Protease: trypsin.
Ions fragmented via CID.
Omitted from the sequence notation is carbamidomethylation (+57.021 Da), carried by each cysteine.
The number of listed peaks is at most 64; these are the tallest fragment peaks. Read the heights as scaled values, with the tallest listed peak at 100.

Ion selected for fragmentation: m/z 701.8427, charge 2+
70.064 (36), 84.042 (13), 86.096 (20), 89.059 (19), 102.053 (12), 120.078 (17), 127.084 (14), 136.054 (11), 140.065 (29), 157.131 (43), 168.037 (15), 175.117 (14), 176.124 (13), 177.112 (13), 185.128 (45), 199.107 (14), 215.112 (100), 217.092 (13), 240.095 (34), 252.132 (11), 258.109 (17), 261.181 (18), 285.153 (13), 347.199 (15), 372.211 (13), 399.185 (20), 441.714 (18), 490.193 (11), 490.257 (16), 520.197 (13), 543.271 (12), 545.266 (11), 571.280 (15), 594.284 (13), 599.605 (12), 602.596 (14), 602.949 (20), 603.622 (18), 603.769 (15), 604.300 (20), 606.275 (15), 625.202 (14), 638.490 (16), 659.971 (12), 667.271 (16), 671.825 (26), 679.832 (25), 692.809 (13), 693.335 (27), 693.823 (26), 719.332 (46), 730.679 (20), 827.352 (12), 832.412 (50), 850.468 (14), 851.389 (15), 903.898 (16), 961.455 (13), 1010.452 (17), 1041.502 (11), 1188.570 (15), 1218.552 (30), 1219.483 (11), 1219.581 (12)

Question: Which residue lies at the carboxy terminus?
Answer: Arginine, written R.

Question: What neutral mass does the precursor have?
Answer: (m/z − 1.00728) × 2 = 1401.671 Da.

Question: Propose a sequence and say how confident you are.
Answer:
1) AIEQELDNSLDR [0.99]

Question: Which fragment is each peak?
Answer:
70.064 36 ?
84.042 13 ?
86.096 20 Imm-L/I
89.059 19 ?
102.053 12 ?
120.078 17 ?
127.084 14 ?
136.054 11 ?
140.065 29 ?
157.131 43 a2
168.037 15 ?
175.117 14 y1
176.124 13 ?
177.112 13 ?
185.128 45 b2
199.107 14 ?
215.112 100 ?
217.092 13 ?
240.095 34 ?
252.132 11 ?
258.109 17 ?
261.181 18 ?
285.153 13 ?
347.199 15 ?
372.211 13 ?
399.185 20 ?
441.714 18 ?
490.193 11 ?
490.257 16 y4
520.197 13 ?
543.271 12 a5
545.266 11 y9 2+
571.280 15 b5
594.284 13 ?
599.605 12 ?
602.596 14 ?
602.949 20 ?
603.622 18 ?
603.769 15 ?
604.300 20 y5
606.275 15 ?
625.202 14 ?
638.490 16 ?
659.971 12 ?
667.271 16 ?
671.825 26 ?
679.832 25 ?
692.809 13 ?
693.335 27 prec-NH3 2+
693.823 26 ?
719.332 46 y6
730.679 20 ?
827.352 12 ?
832.412 50 y7
850.468 14 ?
851.389 15 ?
903.898 16 ?
961.455 13 y8
1010.452 17 ?
1041.502 11 ?
1188.570 15 ?
1218.552 30 y10
1219.483 11 ?
1219.581 12 ?

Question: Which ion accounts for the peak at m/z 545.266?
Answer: m/z 545.266 represents y9 2+, namely the last 9 residues (QELDNSLDR), charge 2+.